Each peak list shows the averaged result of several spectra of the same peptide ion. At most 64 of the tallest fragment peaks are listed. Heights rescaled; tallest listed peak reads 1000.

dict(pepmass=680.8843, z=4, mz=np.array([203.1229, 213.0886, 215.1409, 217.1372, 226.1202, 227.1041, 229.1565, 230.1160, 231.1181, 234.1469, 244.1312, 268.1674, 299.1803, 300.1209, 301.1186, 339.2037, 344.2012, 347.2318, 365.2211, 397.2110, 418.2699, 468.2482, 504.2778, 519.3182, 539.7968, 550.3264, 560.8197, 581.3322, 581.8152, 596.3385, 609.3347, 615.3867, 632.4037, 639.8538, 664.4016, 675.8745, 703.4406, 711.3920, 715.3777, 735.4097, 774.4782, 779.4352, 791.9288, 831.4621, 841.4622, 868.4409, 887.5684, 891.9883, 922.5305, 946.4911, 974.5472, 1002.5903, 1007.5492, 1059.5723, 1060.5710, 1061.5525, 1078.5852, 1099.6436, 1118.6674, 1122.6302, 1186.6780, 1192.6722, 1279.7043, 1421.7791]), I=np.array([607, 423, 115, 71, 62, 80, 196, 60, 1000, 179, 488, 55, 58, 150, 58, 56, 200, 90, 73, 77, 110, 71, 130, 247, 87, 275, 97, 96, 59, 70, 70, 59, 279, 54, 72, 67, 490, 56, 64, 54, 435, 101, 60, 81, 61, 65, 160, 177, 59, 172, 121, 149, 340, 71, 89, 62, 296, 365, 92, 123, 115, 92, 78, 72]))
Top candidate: VMIPLKPEVDIDALSPDLAALTAISK
Reliability: confident, 99%
Alternatives: none found
PTMs: none; Formula: C123H210N28O38S; Theoretical neutral mass: 2719.5082 Da; Residues the ladder does not order: V1-M2, P4-D10, I11-D12, S25-K26
Interpreted peaks:
234.1469,y2
347.2318,y3
418.2699,y4
519.3182,y5
632.4037,y6
703.4406,y7
774.4782,y8
887.5684,y9
1002.5903,y10
1099.6436,y11
550.3264,y11^2
1186.6780,y12
231.1181,b2
344.2012,b3
1122.6302,b10
675.8745,b12^2
1421.7791,b13
711.3920,b13^2
203.1229,a2
213.0886,PD internal
215.1409,LT internal
227.1041,PE internal
300.1209,SPD internal
397.2110,PDLA internal
468.2482,PDLAA internal
581.3322,PDLAAL internal
664.4016,PLKPEV internal
301.1186,SPD internal 13C

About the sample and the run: Sample species: Escherichia coli. The spectra were recorded with HCD fragmentation.